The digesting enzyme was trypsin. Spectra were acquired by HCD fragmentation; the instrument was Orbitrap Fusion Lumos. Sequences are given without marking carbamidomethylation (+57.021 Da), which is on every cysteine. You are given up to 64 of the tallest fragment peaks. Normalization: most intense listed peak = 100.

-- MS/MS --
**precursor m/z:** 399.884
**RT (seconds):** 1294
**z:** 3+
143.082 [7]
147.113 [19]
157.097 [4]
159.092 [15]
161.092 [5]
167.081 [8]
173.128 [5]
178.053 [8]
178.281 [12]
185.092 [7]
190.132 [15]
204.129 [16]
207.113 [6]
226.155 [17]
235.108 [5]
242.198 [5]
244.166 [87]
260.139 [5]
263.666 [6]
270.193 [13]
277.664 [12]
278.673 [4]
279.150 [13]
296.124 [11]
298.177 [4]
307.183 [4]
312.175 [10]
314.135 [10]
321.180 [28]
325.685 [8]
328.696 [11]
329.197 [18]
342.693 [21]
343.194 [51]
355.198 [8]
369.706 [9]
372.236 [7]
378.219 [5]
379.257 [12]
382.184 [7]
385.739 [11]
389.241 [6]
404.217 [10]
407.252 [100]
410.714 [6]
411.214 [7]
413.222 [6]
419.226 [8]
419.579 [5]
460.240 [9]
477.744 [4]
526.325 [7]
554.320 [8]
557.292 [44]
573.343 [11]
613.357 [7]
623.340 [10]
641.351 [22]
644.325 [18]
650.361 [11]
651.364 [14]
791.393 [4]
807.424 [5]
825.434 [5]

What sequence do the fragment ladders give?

The precursor at m/z 399.884, charge 3+, has a neutral mass of 1196.630 Da.

Stepping through the y ions from the C-terminus, beginning from water plus a proton (19.018):
y1 147.113: +128.095 = K
y2 244.166: +97.053 = P
y4 460.240: +216.074 = maybe D + T, or E + S; order not shown
y5 557.292: +97.052 = P
y6 644.325: +87.033 = S
y7 791.393: +147.068 = F
From: last y ion; to: whole peptide (MH+); difference: 406.24 = an unassigned stretch

b ions in order from the N-terminus, measured from a proton (1.007):
b2 270.193: +269.186 = maybe L/I + R; order not shown
b3 407.252: +137.059 = H
b4 554.320: +147.068 = F
b5 641.351: +87.031 = S
b7 825.434: +184.083 = maybe P + S; order not shown
Gap from the last b ion to MH+ - H2O: 354.19 = an unassigned stretch

Joining the ladders at b 825.434 and y 460.240: 87.03 = S
Joining the ladders at b 825.434 and y 244.166: 129.04 = E

Sequence with mass gaps: [269.186 Da]HFSPSEPK.

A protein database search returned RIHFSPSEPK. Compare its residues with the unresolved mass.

269.186 Da is RI, whose residues add up to 269.185.
The peptide's calculated mass is 1196.630 Da.

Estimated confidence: 99%
Labelled peaks: y1 147.113; internal SP-CO 157.097; internal SP-H2O 167.081; internal SP 185.092; b3++ 204.129; internal FS-CO 207.113; y2-H2O 226.155; internal FS 235.108; a2 242.198; y2 244.166; b2 270.193; b4++ 277.664; y5++ 279.150; internal PSE-H2O 296.124; b5-H2O++ 312.175; internal PSE 314.135; b5++ 321.180; y3-H2O 355.198; b6++ 369.706; a3 379.257; b3-H2O 389.241; b7-H2O++ 404.217; b3 407.252; b7++ 413.222; y4 460.240; b8++ 477.744; a4 526.325; b4 554.320; y5 557.292; a5 613.357; b5-H2O 623.340; b5 641.351; y6 644.325; y7 791.393; b7-H2O 807.424; b7 825.434